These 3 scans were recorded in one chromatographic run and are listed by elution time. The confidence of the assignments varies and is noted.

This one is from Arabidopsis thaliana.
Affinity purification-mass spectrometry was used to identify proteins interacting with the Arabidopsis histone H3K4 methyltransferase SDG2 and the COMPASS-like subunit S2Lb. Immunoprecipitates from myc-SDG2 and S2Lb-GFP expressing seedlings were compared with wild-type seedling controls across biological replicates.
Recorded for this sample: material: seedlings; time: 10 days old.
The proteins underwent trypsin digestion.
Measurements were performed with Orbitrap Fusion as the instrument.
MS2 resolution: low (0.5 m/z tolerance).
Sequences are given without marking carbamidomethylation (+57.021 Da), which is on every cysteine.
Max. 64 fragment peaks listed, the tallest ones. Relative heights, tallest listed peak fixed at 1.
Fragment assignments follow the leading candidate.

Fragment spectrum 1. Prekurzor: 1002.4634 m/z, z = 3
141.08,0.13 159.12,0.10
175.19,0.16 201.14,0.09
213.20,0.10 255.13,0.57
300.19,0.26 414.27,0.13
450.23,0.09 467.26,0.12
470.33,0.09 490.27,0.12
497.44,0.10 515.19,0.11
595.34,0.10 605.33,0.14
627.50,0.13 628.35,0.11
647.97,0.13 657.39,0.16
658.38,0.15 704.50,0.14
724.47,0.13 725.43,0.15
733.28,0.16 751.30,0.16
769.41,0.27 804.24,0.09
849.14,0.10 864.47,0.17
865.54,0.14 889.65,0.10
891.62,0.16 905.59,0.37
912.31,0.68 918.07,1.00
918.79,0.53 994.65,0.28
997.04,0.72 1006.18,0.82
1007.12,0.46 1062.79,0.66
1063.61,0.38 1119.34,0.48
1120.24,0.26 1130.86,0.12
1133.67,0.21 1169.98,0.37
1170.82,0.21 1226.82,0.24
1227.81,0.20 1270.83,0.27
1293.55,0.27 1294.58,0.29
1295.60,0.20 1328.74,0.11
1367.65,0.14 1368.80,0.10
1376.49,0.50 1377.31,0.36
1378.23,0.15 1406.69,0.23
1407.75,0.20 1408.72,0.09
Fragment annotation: 141.08 (b2) | 175.19 (y1) | 255.13 (b3) | 450.23 (b5-NH3) | 467.26 (b5) | 490.27 (y4) | 627.50 (y5) | 751.30 (b8-H2O or b15^2+) | 769.41 (b8) | 804.24 (y13^2+) | 864.47 (b9-H2O) | 905.59 (y7) | 918.07 (y24^3+) | 1006.18 (y17^2+) | 1062.79 (y18^2+) | 1119.34 (y19^2+) | 1133.67 (y9) | 1169.98 (y20^2+) | 1226.82 (y21^2+) | 1293.55 (y10) | 1376.49 (y24^2+) | 1406.69 (y11) | 1407.75 (y11 13C)
First choice: [Delta:H(2)C(2)]-GGNPDSNTLISDTTTVICLDDYHSLDR (0.80)
Measured neutral mass: 3004.368 Da

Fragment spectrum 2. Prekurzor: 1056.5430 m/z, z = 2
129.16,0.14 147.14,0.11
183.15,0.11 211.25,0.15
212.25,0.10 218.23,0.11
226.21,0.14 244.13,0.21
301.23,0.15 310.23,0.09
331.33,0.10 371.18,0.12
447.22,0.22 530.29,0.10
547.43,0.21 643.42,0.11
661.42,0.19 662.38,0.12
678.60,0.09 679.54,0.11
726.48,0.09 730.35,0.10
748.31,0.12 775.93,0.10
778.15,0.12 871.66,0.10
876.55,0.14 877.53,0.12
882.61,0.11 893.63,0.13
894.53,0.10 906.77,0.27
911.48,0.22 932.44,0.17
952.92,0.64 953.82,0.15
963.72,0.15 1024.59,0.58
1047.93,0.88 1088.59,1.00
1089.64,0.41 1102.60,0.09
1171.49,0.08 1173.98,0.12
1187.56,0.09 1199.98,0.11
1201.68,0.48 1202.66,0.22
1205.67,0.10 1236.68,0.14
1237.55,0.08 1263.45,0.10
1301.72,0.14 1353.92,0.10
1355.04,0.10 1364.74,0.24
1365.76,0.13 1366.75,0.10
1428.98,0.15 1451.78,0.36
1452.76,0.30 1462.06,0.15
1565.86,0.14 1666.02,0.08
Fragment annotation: 129.16 (y1-H2O) | 147.14 (y1) | 218.23 (y2) | 301.23 (b2-NH3) | 331.33 (y3) | 447.22 (b3) | 530.29 (b4-H2O or y5-NH3) | 547.43 (y5) | 643.42 (b5-H2O) | 661.42 (b5) | 662.38 (y6) | 726.48 (y13^2+) | 730.35 (b6-H2O) | 748.31 (b6) | 876.55 (y8) | 893.63 (b7-H2O) | 911.48 (b7) | 1024.59 (b8) | 1047.93 (prec-H2O^2+) | 1088.59 (y10) | 1089.64 (y10 13C) | 1201.68 (y11) | 1202.66 (y11 13C) | 1236.68 (b10) | 1237.55 (b10 13C) | 1364.74 (y12) | 1365.76 (y12 13C) | 1451.78 (y13) | 1452.76 (y13 13C) | 1565.86 (b13) | 1666.02 (y15)
First choice: [Acetyl]-KFETLSYLPDLTDSELAK (0.60)
Measured neutral mass: 2111.071 Da

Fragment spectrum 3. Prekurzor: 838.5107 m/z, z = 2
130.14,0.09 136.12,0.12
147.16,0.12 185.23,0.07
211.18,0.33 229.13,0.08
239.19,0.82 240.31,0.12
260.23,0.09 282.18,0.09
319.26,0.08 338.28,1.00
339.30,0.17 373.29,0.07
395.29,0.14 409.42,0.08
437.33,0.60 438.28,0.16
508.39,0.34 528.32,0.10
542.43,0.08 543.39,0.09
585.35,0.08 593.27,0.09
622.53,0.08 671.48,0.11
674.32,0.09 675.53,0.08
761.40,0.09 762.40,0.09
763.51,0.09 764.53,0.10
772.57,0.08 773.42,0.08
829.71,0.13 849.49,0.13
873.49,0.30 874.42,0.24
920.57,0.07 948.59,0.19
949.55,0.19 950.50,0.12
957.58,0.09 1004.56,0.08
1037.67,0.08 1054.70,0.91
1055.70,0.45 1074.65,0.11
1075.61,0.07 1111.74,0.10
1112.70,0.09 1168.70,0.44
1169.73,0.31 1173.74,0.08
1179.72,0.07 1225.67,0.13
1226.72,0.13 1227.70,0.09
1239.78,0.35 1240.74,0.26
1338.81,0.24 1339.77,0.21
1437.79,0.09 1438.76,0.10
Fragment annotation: 130.14 (y1-NH3) | 147.16 (y1) | 211.18 (a2) | 239.19 (b2) | 260.23 (y2) | 338.28 (b3) | 373.29 (y3) | 409.42 (a4) | 437.33 (b4) | 438.28 (b4 13C) | 508.39 (b5) | 622.53 (b6) | 671.48 (y6) | 773.42 (b8-NH3) | 829.71 (prec-H2O^2+) | 957.58 (y9) | 1037.67 (y10-NH3) | 1054.70 (y10) | 1055.70 (y10 13C) | 1168.70 (y11) | 1169.73 (y11 13C) | 1173.74 (b12-NH3) | 1239.78 (y12) | 1240.74 (y12 13C) | 1338.81 (y13) | 1339.77 (y13 13C) | 1437.79 (y14)
First choice: [Delta:H(2)C(2)]-VLVVANPANTNALILK (0.85)
Measured neutral mass: 1675.007 Da